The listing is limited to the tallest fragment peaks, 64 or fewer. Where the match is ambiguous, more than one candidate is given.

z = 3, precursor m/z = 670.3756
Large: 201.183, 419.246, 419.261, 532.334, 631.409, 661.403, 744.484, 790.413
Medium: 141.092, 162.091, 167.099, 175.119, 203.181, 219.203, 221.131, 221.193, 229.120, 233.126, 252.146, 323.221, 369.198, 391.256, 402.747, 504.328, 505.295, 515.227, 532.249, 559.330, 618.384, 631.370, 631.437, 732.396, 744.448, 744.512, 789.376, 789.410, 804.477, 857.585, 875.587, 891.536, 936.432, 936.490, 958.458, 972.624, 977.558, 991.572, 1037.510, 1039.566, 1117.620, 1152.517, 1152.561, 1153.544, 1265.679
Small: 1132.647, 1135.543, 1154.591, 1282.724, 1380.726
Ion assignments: 175.119 y1 +R, 369.198 y3 +GH, 532.249 y4 +Y, 732.396 y6 +SL, 789.410 y7 +G, 936.490 y8 +F, 1037.510 y9 +T, 1152.561 y10 +D, 1265.679 y11 +I, 419.261 b1 +[iTRAQ8plex]-N, 532.334 b2 +L, 631.409 b3 +V, 744.484 b4 +I, 857.585 b5 +I, 972.624 b6 +D, 515.227 y4-NH3, 1135.543 y10-NH3, 391.256 a1, 504.328 a2, 229.120 internal-ID
Suggested sequence: [iTRAQ8plex]-NLVIIDTFGSLYGHR
Conf.: 99%
Modified residues: an iTRAQ 8-plex tag on the N-terminus
Formula: C85[13C]7H145N24[15N]O25
Calculated mass: 2008.1049 Da
Mass error: +0.1 ppm
Explained intensity: 43%
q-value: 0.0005
Source protein: KaiC-like domain-containing protein (TEU_00720, A0A097QR71)
Location: 82-96
Observed mass: 2008.105 Da
Residues whose order the peaks leave open: S10-L11, G13-H14

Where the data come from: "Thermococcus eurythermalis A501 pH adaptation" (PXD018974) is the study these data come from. Organism: Thermococcus eurythermalis. The proteome of the piezophilic hyperthermophilic archaeon Thermococcus eurythermalis A501 was profiled to study cross-stress adaptation. This dataset covers pH adaptation: cells grown at low pH (pH 4) or high pH (pH 9), compared with optimal conditions (85°C, pH 7, 2.3% NaCl), with four replicate cultures per condition quantified by 8-plex iTRAQ. Recorded for this sample: strain: A501; material: cells; medium: Thermococcales rich medium; time: mid-exponential phase; mixed conditions: pH 4, pH 7 (control), pH 9; genome: CP008887-CP008888. Digestion of the proteins employed trypsin. Measured on TripleTOF 5600.